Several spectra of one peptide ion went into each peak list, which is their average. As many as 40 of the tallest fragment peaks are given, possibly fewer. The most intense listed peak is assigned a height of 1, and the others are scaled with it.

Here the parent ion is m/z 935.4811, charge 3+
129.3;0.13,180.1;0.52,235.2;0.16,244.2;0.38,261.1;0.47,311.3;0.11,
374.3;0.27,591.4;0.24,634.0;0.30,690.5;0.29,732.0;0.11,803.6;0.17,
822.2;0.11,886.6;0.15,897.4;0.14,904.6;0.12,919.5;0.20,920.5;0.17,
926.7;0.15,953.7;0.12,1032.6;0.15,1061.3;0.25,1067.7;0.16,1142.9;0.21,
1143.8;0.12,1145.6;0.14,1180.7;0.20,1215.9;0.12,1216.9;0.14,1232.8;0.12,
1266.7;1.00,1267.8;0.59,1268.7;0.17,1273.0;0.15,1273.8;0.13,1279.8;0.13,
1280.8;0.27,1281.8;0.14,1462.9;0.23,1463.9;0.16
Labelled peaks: y8 = 919.5, y9 = 1032.6, y11 = 1266.7, y11^2+ = 634.0, y13 = 1462.9, y13^2+ = 732.0, y16^2+ = 897.4, y17^2+ = 953.7, y19^2+ = 1061.3, y22^2+ = 1273.0, b2 = 261.1, b3 = 374.3, y20^2+ or b20-H2O^2+ = 1142.9, y11 isotope = 1267.8, y13 isotope = 1463.9
Best match: LM[Oxidation]LFYSQLSENPVPHLSELSNLTR, 90%
Modified residues: oxidation on M2; Formula: C125H198N32O39S; Matched intensity: 49%; Cleavages seen: 9 of 23; Residues whose order the peaks leave open: L1-M2, F4-Y5, S6-Q7, S9-N11, P12-V13, P14-H15, S17-R24

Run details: The biological source of the sample is Zea mays. Fragmentation | HCD. Expect fragment mass errors of up to 0.5 m/z.